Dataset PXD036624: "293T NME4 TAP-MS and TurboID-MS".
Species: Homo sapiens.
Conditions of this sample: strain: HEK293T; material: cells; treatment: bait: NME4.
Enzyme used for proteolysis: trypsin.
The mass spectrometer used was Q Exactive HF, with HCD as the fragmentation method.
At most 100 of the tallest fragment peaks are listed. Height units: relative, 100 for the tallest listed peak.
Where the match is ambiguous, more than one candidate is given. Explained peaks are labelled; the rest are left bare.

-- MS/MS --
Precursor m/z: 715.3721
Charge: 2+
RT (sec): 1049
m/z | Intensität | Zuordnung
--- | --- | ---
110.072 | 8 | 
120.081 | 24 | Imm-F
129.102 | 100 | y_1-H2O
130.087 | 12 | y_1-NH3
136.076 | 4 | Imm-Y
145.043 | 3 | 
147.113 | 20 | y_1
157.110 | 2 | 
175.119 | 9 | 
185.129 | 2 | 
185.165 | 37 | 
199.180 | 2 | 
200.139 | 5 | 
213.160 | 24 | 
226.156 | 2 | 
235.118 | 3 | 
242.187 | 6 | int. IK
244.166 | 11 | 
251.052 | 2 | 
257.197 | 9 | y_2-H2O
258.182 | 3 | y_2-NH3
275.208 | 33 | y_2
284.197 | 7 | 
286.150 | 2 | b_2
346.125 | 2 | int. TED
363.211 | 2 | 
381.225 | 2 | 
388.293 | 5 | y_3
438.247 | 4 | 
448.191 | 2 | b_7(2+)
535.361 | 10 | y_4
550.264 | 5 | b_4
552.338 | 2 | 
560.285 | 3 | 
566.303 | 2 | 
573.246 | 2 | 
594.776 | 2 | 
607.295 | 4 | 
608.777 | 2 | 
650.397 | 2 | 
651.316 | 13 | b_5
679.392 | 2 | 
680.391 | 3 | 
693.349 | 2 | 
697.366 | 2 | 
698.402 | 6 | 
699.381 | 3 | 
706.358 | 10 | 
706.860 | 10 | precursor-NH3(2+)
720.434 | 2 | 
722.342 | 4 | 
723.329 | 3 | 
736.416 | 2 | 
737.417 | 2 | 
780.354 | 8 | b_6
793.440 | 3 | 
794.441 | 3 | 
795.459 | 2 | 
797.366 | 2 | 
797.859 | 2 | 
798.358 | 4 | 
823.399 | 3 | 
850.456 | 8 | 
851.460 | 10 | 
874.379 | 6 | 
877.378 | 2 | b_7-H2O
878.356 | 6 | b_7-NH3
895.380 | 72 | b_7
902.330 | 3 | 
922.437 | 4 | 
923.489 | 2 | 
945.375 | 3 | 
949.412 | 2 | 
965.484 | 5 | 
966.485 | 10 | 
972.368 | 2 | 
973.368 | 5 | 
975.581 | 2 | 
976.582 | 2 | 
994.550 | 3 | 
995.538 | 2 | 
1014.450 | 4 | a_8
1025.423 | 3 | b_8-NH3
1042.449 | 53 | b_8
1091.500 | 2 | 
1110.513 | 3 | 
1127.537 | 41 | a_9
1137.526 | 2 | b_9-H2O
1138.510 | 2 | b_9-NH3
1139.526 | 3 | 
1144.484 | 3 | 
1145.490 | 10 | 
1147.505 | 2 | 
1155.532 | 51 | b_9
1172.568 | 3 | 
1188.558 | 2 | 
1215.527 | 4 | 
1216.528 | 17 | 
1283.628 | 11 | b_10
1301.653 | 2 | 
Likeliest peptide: RETYTEDFIKK (very high)
Precursor mass error: +3.3 ppm
Share of listed intensity explained: 61%
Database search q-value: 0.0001
From protein: Small ribosomal subunit protein uS9m (MRPS9, P82933)
Residues: 66-76
Organism: Homo sapiens
Neutral mass: 1428.730 Da